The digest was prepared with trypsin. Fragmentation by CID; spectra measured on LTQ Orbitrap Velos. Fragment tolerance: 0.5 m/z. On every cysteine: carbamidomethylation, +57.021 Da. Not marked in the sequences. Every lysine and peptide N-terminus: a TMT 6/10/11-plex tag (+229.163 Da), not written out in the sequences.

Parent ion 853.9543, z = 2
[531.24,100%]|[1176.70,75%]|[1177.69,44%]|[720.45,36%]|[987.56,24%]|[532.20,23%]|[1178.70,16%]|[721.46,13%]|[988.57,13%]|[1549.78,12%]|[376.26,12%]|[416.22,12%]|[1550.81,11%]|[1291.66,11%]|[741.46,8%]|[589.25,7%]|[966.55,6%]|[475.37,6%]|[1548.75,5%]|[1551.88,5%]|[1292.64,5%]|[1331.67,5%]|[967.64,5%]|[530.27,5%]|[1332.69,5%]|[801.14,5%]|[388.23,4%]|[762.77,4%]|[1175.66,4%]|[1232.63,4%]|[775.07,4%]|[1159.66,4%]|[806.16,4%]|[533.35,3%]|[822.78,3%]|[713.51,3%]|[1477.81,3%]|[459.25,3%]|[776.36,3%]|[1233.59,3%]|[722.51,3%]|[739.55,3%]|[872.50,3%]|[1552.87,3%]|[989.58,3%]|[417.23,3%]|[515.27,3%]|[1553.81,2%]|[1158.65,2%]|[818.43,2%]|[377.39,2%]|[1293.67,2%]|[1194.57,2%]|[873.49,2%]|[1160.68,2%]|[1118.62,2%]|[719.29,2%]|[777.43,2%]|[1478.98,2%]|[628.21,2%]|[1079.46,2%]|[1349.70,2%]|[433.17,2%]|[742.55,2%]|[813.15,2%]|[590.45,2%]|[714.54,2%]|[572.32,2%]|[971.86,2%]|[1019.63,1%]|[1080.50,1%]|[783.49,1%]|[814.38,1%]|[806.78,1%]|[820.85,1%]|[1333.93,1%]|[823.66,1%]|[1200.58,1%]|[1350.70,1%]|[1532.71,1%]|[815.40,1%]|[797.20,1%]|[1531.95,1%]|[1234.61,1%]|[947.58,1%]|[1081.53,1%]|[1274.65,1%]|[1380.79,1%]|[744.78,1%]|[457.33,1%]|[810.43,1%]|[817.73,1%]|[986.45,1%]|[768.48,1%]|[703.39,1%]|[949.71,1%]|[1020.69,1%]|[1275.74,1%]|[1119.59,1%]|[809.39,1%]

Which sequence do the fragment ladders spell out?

The neutral mass calculated from the precursor m/z 853.9543 and charge 2+ is 1705.894 Da.

y series, reading in from the C-terminus, initial value water plus a proton (19.018):
y1 376.26: +357.24 = K(+229.16)
y2 475.37: +99.11 = V
y4 720.45: +245.08 = a gap consistent with M + N
y6 966.55: +246.10 = a gap consistent with D + M, or F + V, or M(+15.99) + V
y8 1176.70: +210.15 = a gap consistent with L/I + P
y9 1291.66: +114.96 = D
End of the y ladder to MH+: 415.24 = W with the terminal +229.16

b ladder (N-terminus first), start = proton (1.007):
b1 416.22: +415.21 = W with the terminal +229.16
b2 531.24: +115.02 = D
b4 741.46: +210.22 = a gap consistent with L/I + P
b5 872.50: +131.04 = M
b6 987.56: +115.06 = D
b7 1118.62: +131.06 = M
b8 1232.63: +114.01 = N
b9 1331.67: +99.04 = V
(MH+ - H2O) less the final b ion: 357.22 = K(+229.16)

That gives WD(210.22 Da)MDMNVK; these steps do not settle the rest.

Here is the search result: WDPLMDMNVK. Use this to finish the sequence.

210.22 = PL (calculated 210.137)
Its calculated mass is 1705.894 Da, and the precursor gives 1705.894.

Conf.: 99%
Peak identities: 376.26 y1; 377.39 y1 13C; 388.23 a1; 416.22 b1; 417.23 b1 13C; 475.37 y2; 531.24 b2; 532.20 b2 13C; 713.51 a4; 720.45 y4; 721.46 y4 13C; 741.46 b4; 742.55 b4 13C; 818.43 y5-NH3; 872.50 b5; 966.55 y6; 967.64 y6 13C; 987.56 b6; 988.57 b6 13C; 1118.62 b7; 1119.59 b7 13C; 1158.65 y8-H2O; 1159.66 y8-NH3; 1160.68 y8-NH3 13C; 1176.70 y8; 1177.69 y8 13C; 1232.63 b8; 1233.59 b8 13C; 1291.66 y9; 1292.64 y9 13C; 1331.67 b9; 1332.69 b9 13C